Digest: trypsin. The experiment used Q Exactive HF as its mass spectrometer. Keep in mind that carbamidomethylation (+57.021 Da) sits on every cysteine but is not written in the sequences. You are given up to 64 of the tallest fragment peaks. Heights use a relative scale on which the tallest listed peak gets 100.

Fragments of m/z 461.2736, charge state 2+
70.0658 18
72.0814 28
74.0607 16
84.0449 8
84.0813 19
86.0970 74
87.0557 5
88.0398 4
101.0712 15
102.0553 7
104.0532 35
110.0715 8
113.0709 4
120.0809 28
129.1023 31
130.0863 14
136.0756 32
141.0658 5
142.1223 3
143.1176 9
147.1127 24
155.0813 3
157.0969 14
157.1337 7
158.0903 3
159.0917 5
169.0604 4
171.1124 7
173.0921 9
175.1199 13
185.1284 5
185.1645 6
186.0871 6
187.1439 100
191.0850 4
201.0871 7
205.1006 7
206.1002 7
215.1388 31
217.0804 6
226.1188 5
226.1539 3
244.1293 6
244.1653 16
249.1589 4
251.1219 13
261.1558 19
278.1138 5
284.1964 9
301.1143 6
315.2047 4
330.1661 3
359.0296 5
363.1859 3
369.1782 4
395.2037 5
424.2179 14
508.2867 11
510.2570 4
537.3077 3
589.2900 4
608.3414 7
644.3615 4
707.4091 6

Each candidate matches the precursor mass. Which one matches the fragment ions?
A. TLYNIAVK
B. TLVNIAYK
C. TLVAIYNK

TLVAIYNK, labeled C. Matched b and y ions per candidate: 3 for A, 4 for B and 7 for C.

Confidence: 0.99
Ions assigned: 72.0814 Imm-V; 74.0607 a1; 84.0813 Imm-K-NH3; 86.0970 Imm-L/I; 87.0557 Imm-N; 129.1023 y1-H2O; 130.0863 y1-NH3; 136.0756 Imm-Y; 143.1176 VA-CO internal; 147.1127 y1; 157.1337 AI-CO internal; 171.1124 VA internal; 185.1284 AI internal; 187.1439 a2; 215.1388 b2; 244.1293 y2-NH3; 261.1558 y2; 278.1138 YN internal; 284.1964 LVA internal; 424.2179 y3; 537.3077 y4; 608.3414 y5; 707.4091 y6